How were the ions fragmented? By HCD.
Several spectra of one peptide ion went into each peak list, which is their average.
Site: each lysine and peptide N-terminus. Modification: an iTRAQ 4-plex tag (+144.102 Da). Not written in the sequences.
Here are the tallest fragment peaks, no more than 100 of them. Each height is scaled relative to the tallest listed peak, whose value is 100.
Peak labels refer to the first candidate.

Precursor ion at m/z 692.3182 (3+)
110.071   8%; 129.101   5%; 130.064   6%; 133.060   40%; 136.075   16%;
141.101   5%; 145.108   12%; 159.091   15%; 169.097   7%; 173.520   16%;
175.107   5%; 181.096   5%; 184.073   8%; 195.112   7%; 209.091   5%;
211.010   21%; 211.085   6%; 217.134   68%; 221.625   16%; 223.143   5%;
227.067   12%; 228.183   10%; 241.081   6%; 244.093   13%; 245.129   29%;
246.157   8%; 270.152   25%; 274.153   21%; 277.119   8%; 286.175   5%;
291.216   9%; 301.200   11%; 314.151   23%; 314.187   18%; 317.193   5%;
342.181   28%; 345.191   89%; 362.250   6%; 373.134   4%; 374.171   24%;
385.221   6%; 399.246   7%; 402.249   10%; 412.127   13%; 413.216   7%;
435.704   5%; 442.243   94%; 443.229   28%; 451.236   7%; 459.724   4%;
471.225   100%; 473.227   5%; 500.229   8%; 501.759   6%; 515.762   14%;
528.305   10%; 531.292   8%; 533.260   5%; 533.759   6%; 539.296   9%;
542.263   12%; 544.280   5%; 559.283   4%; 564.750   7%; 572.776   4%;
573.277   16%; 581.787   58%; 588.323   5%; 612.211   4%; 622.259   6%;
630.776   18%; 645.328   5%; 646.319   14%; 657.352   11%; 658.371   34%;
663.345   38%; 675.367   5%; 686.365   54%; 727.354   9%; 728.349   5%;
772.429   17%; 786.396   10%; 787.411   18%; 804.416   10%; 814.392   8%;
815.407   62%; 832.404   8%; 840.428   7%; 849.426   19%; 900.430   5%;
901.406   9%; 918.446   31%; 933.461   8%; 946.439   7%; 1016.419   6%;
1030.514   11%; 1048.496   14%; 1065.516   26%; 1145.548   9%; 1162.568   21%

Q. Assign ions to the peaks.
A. 133.06 = y1 | 663.35 = y4 | 849.43 = y5 | 1016.42 = y6 | 630.78 = y8++ | 901.41 = y13++ | 274.15 = b1 | 345.19 = b2 | 442.24 = b3 | 539.30 = b4 | 686.37 = b5 | 815.41 = b6 | 244.09 = y2-H2O | 373.13 = y3-H2O | 645.33 = y4-H2O | 646.32 = y4-NH3 | 832.40 = y5-NH3 | 918.45 = y6-H3PO4 | 459.72 = y6-H3PO4++ | 1065.52 = y7-H3PO4 | 533.26 = y7-H3PO4++ | 1162.57 = y8-H3PO4 | 581.79 = y8-H3PO4++ | 622.26 = y8-NH3++ | 246.16 = a1 | 317.19 = a2 | 658.37 = a5 | 787.41 = a6 | 141.10 = internal AP-CO | 169.10 = internal AP | 195.11 = internal PP | 217.13 = internal PF-CO | 245.13 = internal PF | 277.12 = internal FE | 342.18 = internal PPF | 374.17 = internal PFE | 402.25 = internal KE | 412.13 = internal PFS[+79.9663] | 413.22 = internal APPF | 471.23 = internal PPFE | 531.29 = internal KEE | 588.32 = internal WKE | 159.09 = Imm-W | 145.11 = whole tag | 533.76 = y7-H3PO4++ iso1

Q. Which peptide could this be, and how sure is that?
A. EAPPFEPFS[+79.9663]WKEEN
Chance of being right: 99%

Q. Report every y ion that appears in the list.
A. y1, y4, y5, y6, y8 and y13.